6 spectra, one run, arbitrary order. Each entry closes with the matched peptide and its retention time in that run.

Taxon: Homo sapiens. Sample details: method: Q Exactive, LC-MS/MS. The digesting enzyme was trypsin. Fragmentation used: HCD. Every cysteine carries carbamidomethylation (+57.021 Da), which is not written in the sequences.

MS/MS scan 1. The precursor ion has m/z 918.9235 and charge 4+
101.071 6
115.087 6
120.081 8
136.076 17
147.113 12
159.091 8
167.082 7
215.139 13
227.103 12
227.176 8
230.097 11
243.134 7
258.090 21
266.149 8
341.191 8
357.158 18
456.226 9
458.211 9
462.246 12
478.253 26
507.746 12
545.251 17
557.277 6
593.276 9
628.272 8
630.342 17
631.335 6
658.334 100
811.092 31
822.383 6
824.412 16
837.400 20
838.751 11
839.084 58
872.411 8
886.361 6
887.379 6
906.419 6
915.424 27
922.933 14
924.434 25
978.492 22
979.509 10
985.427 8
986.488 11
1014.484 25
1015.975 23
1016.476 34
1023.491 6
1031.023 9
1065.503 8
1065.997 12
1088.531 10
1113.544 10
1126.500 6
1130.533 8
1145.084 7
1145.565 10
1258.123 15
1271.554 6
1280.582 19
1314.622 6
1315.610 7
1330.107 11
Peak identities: 147.113 y1 +K | 341.191 y3 +GH | 478.253 y4 +H | 593.276 y5 +N[Deamidated] | 837.400 y7 +PF | 924.434 y8 +S | 1023.491 y9 +V | 1314.622 y11 +YQ | 872.411 y15^2+ | 922.933 y16^2+ +T | 1015.975 y17^2+ +W | 1065.503 y18^2+ +V | 1280.582 y22^2+ | 1330.107 y23^2+ +V | 545.251 b5 | 658.334 b6 +I | 915.424 b8 +PC | 458.211 b8^2+ | 1014.484 b9 +V | 507.746 b9^2+ | 1113.544 b10 +V | 557.277 b10^2+ | 906.419 y8-18 | 1271.554 y22-18^2+ | 630.342 a6 | 986.488 a9 | 230.097 int(PC-28) | 258.090 int(PC) | 357.158 int(PCV) | 456.226 int(PCVV) | 628.272 int(PCVVGD) | 101.071 immonium Q | 120.081 immonium F | 136.076 immonium Y | 159.091 immonium W | 1016.476 y17^2+ 13C | 1065.997 y18^2+ 13C
Peptide: GRMEAIPCVVGDEEVWTSDVQYQVSPFN[Deamidated]HGHK, probability 0.99
RT (min): 169.6

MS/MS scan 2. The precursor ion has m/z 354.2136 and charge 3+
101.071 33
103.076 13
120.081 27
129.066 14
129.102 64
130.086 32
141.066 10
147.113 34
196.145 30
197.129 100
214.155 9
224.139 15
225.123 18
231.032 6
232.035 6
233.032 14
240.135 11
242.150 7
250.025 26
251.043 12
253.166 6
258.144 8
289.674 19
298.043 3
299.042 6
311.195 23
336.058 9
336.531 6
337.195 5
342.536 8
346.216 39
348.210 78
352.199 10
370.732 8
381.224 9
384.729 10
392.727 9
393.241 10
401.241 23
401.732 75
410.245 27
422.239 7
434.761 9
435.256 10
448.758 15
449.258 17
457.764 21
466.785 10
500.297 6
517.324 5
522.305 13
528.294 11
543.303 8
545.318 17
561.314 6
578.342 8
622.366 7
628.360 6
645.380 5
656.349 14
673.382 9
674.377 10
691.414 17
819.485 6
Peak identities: 147.113 y1 +K | 422.239 y3 +FQ | 578.342 y4 +R | 289.674 y4^2+ | 346.216 y5^2+ +I | 819.485 y6 +Q | 410.245 y6^2+ | 466.785 y7^2+ +L | 242.150 b2 +QL | 457.764 b7^2+ | 129.102 y1-18 | 130.086 y1-17 | 258.144 y2-17 | 561.314 y4-17 | 401.732 y6-17^2+ | 224.139 b2-18 | 225.123 b2-17 | 352.199 b3-18 | 622.366 b5-17 | 311.195 b5-18^2+ | 384.729 b6-18^2+ | 448.758 b7-18^2+ | 101.071 a1 | 214.155 a2 | 348.210 prec-18^3+ | 545.318 int(QIRF) | 120.081 immonium F | 449.258 b7-18^2+ 13C
Peptide: QLQIRFQK, probability 0.99
RT (min): 75.4

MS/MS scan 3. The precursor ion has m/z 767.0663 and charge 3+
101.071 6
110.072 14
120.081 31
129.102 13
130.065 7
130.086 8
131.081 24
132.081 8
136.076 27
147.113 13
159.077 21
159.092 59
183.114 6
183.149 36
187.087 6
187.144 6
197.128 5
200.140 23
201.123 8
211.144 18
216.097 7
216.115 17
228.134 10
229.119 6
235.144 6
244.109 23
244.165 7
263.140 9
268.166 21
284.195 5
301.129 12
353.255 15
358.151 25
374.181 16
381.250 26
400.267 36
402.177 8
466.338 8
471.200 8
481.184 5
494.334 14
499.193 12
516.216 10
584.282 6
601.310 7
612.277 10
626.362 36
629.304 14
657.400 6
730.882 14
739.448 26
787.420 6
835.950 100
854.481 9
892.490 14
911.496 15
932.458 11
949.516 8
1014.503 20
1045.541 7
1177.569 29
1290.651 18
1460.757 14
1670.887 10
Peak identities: 147.113 y1 +K | 400.267 y3 +PR | 626.362 y5 +PE | 739.448 y6 +L | 854.481 y7 +D | 1014.503 y8 +C | 1177.569 y9 +Y | 1290.651 y10 +L | 1460.757 y12 +GL | 730.882 y12^2+ | 787.420 y13^2+ +I | 1670.887 y14 +P | 835.950 y14^2+ | 892.490 y15^2+ +I | 949.516 y16^2+ +N | 159.077 b2 +SA | 216.097 b3 +G | 402.177 b4 +W | 516.216 b5 +N | 629.304 b6 +I | 129.102 y1-18 | 130.086 y1-17 | 499.193 b5-17 | 612.277 b6-17 | 131.081 a2 | 374.181 a4 | 601.310 a6 | 183.149 int(IP-28) | 200.140 int(NI-28) | 201.123 int(DL-28) | 211.144 int(IP) | 216.115 int(GW-28) | 228.134 int(NI) | 229.119 int(DL) | 244.109 int(GW) | 268.166 int(PIG) | 284.195 int(IGL) | 301.129 int(WN) | 358.151 int(GWN) | 381.250 int(IPIG) | 494.334 int(PIGLL) | 657.400 int(PIGLLY) | 136.076 immonium Y | 159.092 immonium W
Peptide: SAGWNIPIGLLYCDLPEPRK, probability 0.99
RT (min): 206.7

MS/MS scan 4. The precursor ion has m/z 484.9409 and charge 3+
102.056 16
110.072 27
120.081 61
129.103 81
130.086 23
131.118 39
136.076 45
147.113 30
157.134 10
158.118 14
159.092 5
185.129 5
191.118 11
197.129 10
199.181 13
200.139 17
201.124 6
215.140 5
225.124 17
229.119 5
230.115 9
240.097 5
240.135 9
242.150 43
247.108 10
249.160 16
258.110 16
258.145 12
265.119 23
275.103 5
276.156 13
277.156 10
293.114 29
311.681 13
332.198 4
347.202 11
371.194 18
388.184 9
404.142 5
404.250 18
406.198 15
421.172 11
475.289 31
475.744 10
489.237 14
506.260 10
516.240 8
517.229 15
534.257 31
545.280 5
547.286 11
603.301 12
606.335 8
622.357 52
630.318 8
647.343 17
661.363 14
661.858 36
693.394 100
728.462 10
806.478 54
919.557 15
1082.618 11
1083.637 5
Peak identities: 147.113 y1 +K | 276.156 y2 +E | 404.250 y3 +K | 475.289 y4 +A | 622.357 y5 +F | 311.681 y5^2+ | 693.394 y6 +A | 347.202 y6^2+ | 806.478 y7 +I | 919.557 y8 +I | 1082.618 y9 +Y | 606.335 y10^2+ +E | 242.150 b2 +IQ | 371.194 b3 +E | 534.257 b4 +Y | 647.343 b5 +I | 129.103 y1-18 | 130.086 y1-17 | 258.145 y2-18 | 661.363 y11-18^2+ | 661.858 y11-17^2+ | 225.124 b2-17 | 516.240 b4-18 | 517.229 b4-17 | 630.318 b5-17 | 506.260 a4 | 157.134 int(IA-28) | 185.129 int(IA) | 200.139 int(AK) | 230.115 int(QE-28) | 240.097 int(QE-18) | 249.160 int(YI-28) | 258.110 int(QE) | 265.119 int(EY-28) | 275.103 int(EY-18) | 277.156 int(YI) | 293.114 int(EY) | 332.198 int(IAF) | 388.184 int(EYI-18) | 406.198 int(EYI) | 421.172 int(QEY) | 102.056 immonium E | 120.081 immonium F | 136.076 immonium Y
Peptide: IQEYIIAFAKEK, probability 0.99
RT (min): 120.2

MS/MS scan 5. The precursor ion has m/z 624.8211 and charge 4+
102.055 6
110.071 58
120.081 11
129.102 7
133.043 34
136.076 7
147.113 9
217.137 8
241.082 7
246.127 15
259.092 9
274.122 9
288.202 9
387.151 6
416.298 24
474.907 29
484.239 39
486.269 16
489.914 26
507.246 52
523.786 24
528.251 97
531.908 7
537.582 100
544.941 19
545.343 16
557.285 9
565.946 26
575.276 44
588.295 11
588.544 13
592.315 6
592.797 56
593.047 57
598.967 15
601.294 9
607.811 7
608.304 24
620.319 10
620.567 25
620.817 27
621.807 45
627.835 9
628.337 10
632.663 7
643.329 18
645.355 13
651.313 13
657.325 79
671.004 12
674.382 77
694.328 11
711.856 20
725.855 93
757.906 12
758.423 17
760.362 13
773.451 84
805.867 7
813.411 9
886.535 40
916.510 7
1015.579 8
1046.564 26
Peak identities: 147.113 y1 +K | 416.298 y3 +LR | 545.343 y4 +E | 674.382 y5 +E | 773.451 y6 +V | 886.535 y7 +L | 1046.564 y8 +C | 523.786 y8^2+ | 592.315 y9^2+ +H | 627.835 y10^2+ +A | 632.663 y15^3+ | 671.004 y16^3+ +D | 486.269 b4 | 601.294 b5 +D | 557.285 b9^2+ | 621.807 b10^2+ +E | 657.325 b11^2+ +A | 725.855 b12^2+ +H | 484.239 b12^3+ | 805.867 b13^2+ +C | 537.582 b13^3+ | 575.276 b14^3+ +L | 608.304 b15^3+ +V | 651.313 b16^3+ +E | 694.328 b17^3+ +E | 129.102 y1-18 | 620.319 prec-18^4+ | 620.567 prec-17^4+ | 241.082 int(EE-18) | 246.127 int(CL-28) | 259.092 int(EE) | 274.122 int(CL) | 387.151 int(QEE) | 102.055 immonium E | 110.071 immonium H | 133.043 immonium C(cam) | 620.817 prec-17^4+ 13C | 628.337 y10^2+ 13C
Peptide: RSIEDRVQEEAHCLVEELRK, probability 0.99
RT (min): 151.3

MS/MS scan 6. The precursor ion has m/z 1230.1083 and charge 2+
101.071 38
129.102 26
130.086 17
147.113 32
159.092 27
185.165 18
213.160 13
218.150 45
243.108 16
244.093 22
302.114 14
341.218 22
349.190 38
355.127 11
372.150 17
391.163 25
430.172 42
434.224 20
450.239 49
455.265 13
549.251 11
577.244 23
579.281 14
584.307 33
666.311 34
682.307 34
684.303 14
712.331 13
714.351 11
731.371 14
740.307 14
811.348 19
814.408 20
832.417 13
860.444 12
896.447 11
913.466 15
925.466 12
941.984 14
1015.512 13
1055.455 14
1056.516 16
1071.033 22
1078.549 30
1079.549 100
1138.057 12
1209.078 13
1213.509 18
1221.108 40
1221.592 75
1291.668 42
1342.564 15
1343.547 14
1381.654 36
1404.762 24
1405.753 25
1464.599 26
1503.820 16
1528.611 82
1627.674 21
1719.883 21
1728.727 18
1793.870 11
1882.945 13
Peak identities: 147.113 y1 +K | 218.150 y2 +A | 349.190 y3 +M | 450.239 y4 +T | 579.281 y5 +E | 666.311 y6 +S | 1078.549 y10 | 1291.668 y12 +GR | 1404.762 y13 +L | 1503.820 y14 +V | 1719.883 y16 +SE | 860.444 y16^2+ | 1882.945 y17 +Y | 941.984 y17^2+ | 1015.512 y18^2+ +F | 1079.549 y19^2+ +Q | 302.114 b2 +WD | 430.172 b3 +Q | 577.244 b4 +F | 740.307 b5 +Y | 1055.455 b8 +SEV | 1381.654 b11 +LGR | 1793.870 b15 | 129.102 y1-18 | 130.086 y1-17 | 1071.033 y19-17^2+ | 1221.108 prec-18^2+ | 1221.592 prec-17^2+ | 185.165 int(VL-28) | 213.160 int(VL) | 244.093 int(DQ) | 391.163 int(DQF) | 101.071 immonium Q | 159.092 immonium W | 1405.753 y13 13C
Peptide: WDQFYSEVLGRPTTLSETMAK, probability 0.90
RT (min): 163.9